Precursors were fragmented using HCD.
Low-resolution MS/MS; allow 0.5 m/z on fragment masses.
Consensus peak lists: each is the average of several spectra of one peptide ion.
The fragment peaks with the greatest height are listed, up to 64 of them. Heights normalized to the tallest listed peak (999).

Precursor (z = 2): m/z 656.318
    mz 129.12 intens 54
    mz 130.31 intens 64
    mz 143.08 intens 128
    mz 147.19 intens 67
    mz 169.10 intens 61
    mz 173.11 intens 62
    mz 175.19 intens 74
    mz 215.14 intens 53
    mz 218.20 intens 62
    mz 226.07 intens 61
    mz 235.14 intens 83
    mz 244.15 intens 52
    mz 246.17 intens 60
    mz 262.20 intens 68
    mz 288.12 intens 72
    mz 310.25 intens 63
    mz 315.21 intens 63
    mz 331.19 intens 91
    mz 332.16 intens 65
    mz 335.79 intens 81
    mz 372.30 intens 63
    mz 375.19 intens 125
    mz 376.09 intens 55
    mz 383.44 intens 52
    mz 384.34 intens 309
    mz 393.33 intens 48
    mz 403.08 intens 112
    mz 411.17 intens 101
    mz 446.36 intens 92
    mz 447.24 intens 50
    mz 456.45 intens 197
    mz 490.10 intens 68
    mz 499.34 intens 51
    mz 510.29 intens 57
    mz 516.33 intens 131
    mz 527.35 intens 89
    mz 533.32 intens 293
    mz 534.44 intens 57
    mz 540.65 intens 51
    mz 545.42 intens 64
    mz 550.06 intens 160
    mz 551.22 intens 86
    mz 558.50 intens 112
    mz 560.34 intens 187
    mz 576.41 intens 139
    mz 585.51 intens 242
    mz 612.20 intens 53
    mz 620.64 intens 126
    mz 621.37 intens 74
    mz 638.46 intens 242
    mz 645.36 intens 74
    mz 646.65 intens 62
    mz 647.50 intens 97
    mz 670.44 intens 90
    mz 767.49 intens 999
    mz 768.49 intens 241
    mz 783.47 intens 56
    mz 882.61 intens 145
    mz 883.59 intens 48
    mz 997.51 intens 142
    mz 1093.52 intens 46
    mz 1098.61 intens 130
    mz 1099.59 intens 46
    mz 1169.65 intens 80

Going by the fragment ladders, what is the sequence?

With a charge of 2+, the precursor at m/z 656.318 amounts to 1310.621 Da as a neutral molecule.

With water plus a proton (19.018) as the starting point, the y ladder from the C-terminus reads:
y1 175.19: +156.17 = R
y2 262.20: +87.01 = S
y4 446.36: +184.16 = a gap (could be A + L/I, or P + S, in either order)
y5 533.32: +86.96 = S
y6 670.44: +137.12 = H
y7 767.49: +97.05 = P
y8 882.61: +115.12 = D
y9 997.51: +114.90 = D
y10 1098.61: +101.10 = T
y11 1169.65: +71.04 = A
MH+ exceeds the last y ion by 141.98, corresponding to maybe A + A

Here is the b series, read from the N-terminus and starting from a proton (1.007):
b2 143.08: +142.07 = maybe A + A
b4 315.21: +172.13 = a gap (could be A + T, or D + G, in either order)
b6 545.42: +230.21 = a gap (could be D + D, or E + T, or M + V, in either order)

Partial sequence: [gap 142.07]ATDDPHS[gap 184.16]SR.

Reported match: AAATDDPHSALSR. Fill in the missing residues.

The gap of 142.07 is AA, calculated 142.074.
The gap of 184.16 is AL, calculated 184.121.
Calculated mass 1310.621 Da; observed 1310.621 Da.

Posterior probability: 99%
Peak assignments: 175.19 [y1]; 262.20 [y2]; 446.36 [y4]; 533.32 [y5]; 670.44 [y6]; 335.79 [y6(2+)]; 767.49 [y7]; 384.34 [y7(2+)]; 882.61 [y8]; 997.51 [y9]; 499.34 [y9(2+)]; 1098.61 [y10]; 550.06 [y10(2+)]; 1169.65 [y11]; 585.51 [y11(2+)]; 143.08 [b2]; 315.21 [b4]; 545.42 [b6]; 244.15 [y2-18]; 516.33 [y5-17]; 576.41 [y11-18(2+)]; 527.35 [b6-18]; 375.19 [y3 or y7-18(2+)]; 647.50 [precursor-18(2+)]; 534.44 [y5 13C]; 768.49 [y7 13C]; 883.59 [y8 13C]; 1099.59 [y10 13C]